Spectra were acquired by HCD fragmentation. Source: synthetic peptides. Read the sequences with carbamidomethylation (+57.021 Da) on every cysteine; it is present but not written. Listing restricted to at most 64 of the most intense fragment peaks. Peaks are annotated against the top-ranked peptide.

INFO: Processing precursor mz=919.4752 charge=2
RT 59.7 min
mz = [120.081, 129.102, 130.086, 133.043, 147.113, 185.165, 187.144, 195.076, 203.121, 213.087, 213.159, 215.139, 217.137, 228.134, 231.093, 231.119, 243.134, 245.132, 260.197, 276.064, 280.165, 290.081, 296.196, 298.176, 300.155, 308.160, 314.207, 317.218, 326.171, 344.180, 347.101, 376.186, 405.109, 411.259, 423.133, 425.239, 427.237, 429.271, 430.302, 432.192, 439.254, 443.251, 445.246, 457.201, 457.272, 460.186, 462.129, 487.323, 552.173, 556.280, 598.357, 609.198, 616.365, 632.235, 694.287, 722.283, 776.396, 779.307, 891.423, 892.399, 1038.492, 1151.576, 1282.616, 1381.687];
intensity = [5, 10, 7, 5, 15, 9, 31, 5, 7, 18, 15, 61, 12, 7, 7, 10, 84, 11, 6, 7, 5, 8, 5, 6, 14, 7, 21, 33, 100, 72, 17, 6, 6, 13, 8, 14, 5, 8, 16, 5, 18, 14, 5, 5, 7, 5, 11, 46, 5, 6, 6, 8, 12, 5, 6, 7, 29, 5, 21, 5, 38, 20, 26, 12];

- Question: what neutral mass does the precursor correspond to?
  Computed: 1836.936 Da. Method: (m/z − 1.00728) × 2.

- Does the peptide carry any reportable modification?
  No, none to report.

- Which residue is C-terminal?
  Lysine (K).

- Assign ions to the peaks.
  147.11 = y1; 260.20 = y2; 317.22 = y3; 430.30 = y4; 487.32 = y5; 616.37 = y6; 776.40 = y7; 891.42 = y8; 1038.49 = y9; 1151.58 = y10; 1282.62 = y11; 1381.69 = y12; 243.13 = b2; 344.18 = b3; 129.10 = y1-H2O; 130.09 = y1-NH3; 598.36 = y6-H2O; 326.17 = b3-H2O; 439.25 = b4-H2O; 215.14 = a2; 185.17 = internal IV-CO; 213.16 = internal IV; 217.14 = internal MI-CO; 228.13 = internal GLG; 245.13 = internal MI; 276.06 = internal DC; 290.08 = internal CE; 296.20 = internal TIV-H2O; 300.16 = internal EGL; 314.21 = internal TIV; 347.10 = internal CEG; 376.19 = internal IFD; 405.11 = internal DCE; 423.13 = internal FDC; 443.25 = internal ETIV; 445.25 = internal TIVM; 460.19 = internal CEGL; 462.13 = internal DCEG; 552.17 = internal FDCE; 120.08 = immonium F; 133.04 = immonium C(cam)

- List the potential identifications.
  * IETIVMIFDCEGLGLK (0.99)

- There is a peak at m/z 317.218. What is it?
  At m/z 317.218 the ion is y3, which denotes the last 3 residues (GLK), charge 1+.

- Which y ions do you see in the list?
  y1, y2, y3, y4, y5, y6, y7, y8, y9, y10, y11 and y12.

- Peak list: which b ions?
  b2 and b3.